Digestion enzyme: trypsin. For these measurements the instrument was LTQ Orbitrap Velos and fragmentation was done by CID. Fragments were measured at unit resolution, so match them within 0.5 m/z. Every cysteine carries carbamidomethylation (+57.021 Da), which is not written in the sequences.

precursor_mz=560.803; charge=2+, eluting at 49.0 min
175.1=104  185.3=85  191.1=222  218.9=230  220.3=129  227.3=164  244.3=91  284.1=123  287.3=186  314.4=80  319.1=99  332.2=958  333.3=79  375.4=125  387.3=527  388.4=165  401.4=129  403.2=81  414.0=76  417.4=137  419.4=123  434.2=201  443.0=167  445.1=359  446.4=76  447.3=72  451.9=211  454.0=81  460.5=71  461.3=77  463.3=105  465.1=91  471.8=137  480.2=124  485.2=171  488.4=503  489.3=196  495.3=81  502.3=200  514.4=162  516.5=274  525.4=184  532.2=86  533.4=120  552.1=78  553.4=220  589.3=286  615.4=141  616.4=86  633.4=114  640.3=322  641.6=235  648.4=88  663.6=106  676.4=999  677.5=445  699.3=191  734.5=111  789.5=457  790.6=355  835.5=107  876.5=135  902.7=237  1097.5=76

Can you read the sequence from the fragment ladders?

Precursor m/z 560.803 at 2+ works out to 1119.591 Da neutral mass.

From the C-terminus, the y series, with water plus one proton (19.018) as its origin:
y1 175.1: +156.1 = R
y3 387.3: +212.2 = perhaps D + P, or L/I + V (order unknown)
y4 488.4: +101.1 = T
y5 589.3: +100.9 = T
y6 676.4: +87.1 = S
y7 789.5: +113.1 = L/I
y8 902.7: +113.2 = L/I
Gap from the last y ion to MH+: 217.9 = perhaps A + F, or A + M(+15.99), or M + S (order unknown)

b fragments, read from the N-terminus, starting with one proton (1.007):
b2 218.9: +217.9 = perhaps A + F, or A + M(+15.99), or M + S (order unknown)
b3 332.2: +113.3 = L/I
b4 445.1: +112.9 = L/I
b6 633.4: +188.3 = perhaps G + M, or S + T (order unknown)
b7 734.5: +101.1 = T
(MH+ - H2O) less the final b ion: 368.1 = an unassigned stretch

The steps fix <217.9>LLSTT<212.2>R, where a mass stands for residues that they leave open. Mass does not tell L from I, so L stands for either.

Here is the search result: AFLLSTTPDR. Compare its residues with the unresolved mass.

217.9 Da is AF, whose residues add up to 218.106.
212.2 Da is PD, whose residues add up to 212.080.
Whole peptide: calculated 1119.592 Da, measured 1119.591.

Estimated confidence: 99%
Labelled peaks: y1 (175.1); a2 (191.1); b2 (218.9); b3-H2O (314.4); b3 (332.2); y3 (387.3); y3 iso1 (388.4); a4 (417.4); b4 (445.1); y8 2+ (451.9); y4 (488.4); y4 iso1 (489.3); b5-H2O (514.4); y9 2+ (525.4); prec-H2O 2+ (552.1); y5 (589.3); b6-H2O (615.4); b6 (633.4); y6 (676.4); y6 iso1 (677.5); b7 (734.5); y7 (789.5); y8 (902.7)